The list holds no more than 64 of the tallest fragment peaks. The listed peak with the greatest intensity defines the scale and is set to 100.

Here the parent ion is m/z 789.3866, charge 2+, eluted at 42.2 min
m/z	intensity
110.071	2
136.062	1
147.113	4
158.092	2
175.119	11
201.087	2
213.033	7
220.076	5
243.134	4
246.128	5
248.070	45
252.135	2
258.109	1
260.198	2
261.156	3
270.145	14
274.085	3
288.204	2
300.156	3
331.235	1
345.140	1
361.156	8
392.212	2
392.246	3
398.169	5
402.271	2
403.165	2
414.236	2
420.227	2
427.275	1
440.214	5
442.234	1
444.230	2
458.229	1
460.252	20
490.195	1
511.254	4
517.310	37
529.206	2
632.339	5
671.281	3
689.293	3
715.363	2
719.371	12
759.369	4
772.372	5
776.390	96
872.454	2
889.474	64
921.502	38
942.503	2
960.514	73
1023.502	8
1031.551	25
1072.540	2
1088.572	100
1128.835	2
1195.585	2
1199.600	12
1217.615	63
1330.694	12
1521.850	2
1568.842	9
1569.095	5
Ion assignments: 175.119 is y1 +R, 288.204 is y2 +L, 517.310 is y4 +TQ, 632.339 is y5 +D, 719.371 is y6 +S, 776.390 is y7 +G, 889.474 is y8 +L, 960.514 is y9 +A, 1031.551 is y10 +A, 1088.572 is y11 +G, 1217.615 is y12 +E, 1330.694 is y13 +I, 248.070 is b2 +SC(cam), 361.156 is b3 +I, 490.195 is b4 +E, 689.293 is b7 +GAA, 158.092 is y1-NH3, 759.369 is y7-NH3, 872.454 is y8-NH3, 942.503 is y9-H2O, 1199.600 is y12-H2O, 529.206 is b5-H2O, 671.281 is b7-H2O, 220.076 is a2, 243.134 is int. IE, 258.109 is int. EGA, 300.156 is int. IEG, 345.140 is int. DTQ, 403.165 is int. C(cam)IE, 458.229 is int. DTQL
Proposed peptides:
1. SC(cam)IEGAALGSDTQLR: 0.99
Elemental formula: C63H108N20O25S; Theoretical neutral mass: 1576.7515 Da; Share of listed intensity explained: 78%

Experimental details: Experimental condition: organism: Treponema phagedenis; material: cell pellet. Protein digestion was performed with trypsin. Measured on Q Exactive.